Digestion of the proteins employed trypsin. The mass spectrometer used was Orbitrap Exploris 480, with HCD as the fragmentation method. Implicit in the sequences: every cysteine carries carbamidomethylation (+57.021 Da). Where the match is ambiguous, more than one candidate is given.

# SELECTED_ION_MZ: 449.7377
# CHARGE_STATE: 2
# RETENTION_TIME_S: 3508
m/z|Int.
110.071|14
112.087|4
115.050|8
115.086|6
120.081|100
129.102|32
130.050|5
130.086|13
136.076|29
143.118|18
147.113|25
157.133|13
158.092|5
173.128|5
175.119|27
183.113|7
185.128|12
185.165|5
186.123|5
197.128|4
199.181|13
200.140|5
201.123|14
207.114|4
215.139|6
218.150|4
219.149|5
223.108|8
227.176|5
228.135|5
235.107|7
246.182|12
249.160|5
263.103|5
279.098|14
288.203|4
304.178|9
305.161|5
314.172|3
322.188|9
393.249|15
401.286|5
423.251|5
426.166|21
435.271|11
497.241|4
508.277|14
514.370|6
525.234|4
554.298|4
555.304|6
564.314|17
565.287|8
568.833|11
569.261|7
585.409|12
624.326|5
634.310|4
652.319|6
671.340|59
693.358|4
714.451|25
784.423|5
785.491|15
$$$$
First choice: GGIYDFVK - very strong
Calculated mass: 897.4596 Da
Explained intensity: 46%
Bonds covered: 6 of 7
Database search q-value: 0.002
Neutral mass: 897.461 Da
Specificity: one end was not made by the enzyme
Fragment annotation: 115.050 b2; 120.081 imm F; 129.102 y1-H2O; 130.086 y1-NH3; 136.076 imm Y; 147.113 y1; 200.140 a3; 228.135 b3; 246.182 y2; 393.249 y3; 426.166 YDF internal; 508.277 y4; 525.234 YDFV internal; 671.340 y5; 784.423 y6